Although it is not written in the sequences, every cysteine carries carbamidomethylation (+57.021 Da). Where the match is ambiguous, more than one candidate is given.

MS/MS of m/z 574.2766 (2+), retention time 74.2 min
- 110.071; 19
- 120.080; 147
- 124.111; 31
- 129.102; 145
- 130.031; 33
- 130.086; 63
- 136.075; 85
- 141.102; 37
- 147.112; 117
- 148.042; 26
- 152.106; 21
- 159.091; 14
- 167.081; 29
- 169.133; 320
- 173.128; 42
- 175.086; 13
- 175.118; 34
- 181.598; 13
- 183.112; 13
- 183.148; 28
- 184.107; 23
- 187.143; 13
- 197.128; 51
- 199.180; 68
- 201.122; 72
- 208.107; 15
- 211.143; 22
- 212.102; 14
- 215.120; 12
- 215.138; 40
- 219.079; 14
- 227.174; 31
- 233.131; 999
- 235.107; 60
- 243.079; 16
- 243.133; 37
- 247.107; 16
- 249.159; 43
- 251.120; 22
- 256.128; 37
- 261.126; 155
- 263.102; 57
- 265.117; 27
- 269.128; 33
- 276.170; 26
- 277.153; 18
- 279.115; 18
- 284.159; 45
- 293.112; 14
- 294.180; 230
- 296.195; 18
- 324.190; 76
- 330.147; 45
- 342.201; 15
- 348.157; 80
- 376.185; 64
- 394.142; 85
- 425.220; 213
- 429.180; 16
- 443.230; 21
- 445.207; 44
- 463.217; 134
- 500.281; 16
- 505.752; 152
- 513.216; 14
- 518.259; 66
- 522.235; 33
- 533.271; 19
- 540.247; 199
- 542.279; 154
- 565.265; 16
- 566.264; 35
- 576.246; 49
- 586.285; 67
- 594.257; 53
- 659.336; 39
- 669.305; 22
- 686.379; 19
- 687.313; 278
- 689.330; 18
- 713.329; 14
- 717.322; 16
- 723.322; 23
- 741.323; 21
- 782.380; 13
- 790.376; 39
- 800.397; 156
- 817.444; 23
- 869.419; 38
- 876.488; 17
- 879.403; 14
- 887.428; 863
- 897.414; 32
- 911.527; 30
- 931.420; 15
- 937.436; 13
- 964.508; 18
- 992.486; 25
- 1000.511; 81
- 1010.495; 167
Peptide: M[Oxidation]ISLFDMFK
Estimated confidence: 65%
Next best: M[Oxidation]ISIFDMFK (35%)
Leucine and isoleucine cannot be told apart here.
Measured neutral mass: 1146.539 Da
Annotation (first sequence): 120.080: imm F; 129.102: y1-H2O; 130.086: y1-NH3; 147.112: y1; 173.128: internal-IS-CO; 183.112: internal-IS-H2O; 197.128: b2-CH4SO; 201.122: internal-IS; 233.131: a2; 235.107: internal-FD-CO; 251.120: internal-MF-CO; 261.126: b2; 263.102: internal-FD; 276.170: y2-H2O; 277.153: y2-NH3; 279.115: internal-MF; 284.159: b3-CH4SO; 294.180: y2; 330.147: b3-H2O; 348.157: b3; 376.185: internal-LFD; 394.142: internal-FDM; 425.220: y3; 443.230: b4-H2O; 463.217: internal-SLFD; 522.235: y4-H2O; 540.247: y4; 542.279: parent-CH4SO 2+; 659.336: b6-CH4SO; 669.305: y5-H2O; 687.313: y5; 782.380: y6-H2O; 790.376: b7-CH4SO; 800.397: y6; 869.419: y7-H2O; 887.428: y7; 1000.511: y8

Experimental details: The protease here was trypsin. Note that the data were acquired on Orbitrap Fusion Lumos with HCD fragmentation.